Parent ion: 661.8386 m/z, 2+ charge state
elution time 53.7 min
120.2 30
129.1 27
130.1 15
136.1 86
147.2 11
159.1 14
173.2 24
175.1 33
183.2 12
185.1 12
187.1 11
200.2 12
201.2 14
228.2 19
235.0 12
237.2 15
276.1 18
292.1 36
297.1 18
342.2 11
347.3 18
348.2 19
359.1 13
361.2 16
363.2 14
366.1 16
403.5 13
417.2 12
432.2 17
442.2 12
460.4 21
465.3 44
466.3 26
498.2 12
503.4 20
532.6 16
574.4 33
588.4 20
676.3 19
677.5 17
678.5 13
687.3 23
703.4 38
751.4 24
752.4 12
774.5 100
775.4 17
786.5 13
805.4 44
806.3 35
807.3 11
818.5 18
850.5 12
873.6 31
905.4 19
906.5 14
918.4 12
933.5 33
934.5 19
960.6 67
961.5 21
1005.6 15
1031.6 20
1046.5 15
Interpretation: AGYASVAEAASGLR
Reliability: very high, 99%
Modified residues: none
Elemental formula: C56H91N17O20
Cleavages seen: 9 of 13
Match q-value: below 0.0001
Protein match: CAIB/BAIF family protein (MSMEG_2073, A0QU46)
Precursor neutral mass: 1321.663 Da
Labelled peaks: 175.1 = y1 | 503.4 = y5 | 574.4 = y6 | 703.4 = y7 | 774.5 = y8 | 873.6 = y9 | 960.6 = y10 | 1031.6 = y11 | 129.1 = b2 | 292.1 = b3 | 363.2 = b4 | 432.2 = b5-H2O or y4 | 136.1 = imm(Y) | 775.4 = y8 iso1 | 961.5 = y10 iso1

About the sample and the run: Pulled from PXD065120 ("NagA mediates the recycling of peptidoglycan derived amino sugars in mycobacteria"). Biological source: Mycolicibacterium smegmatis. Peptides were produced with trypsin as the protease. Mass spectrometer: Orbitrap Fusion. Fragment m/z values are accurate only to about 0.5.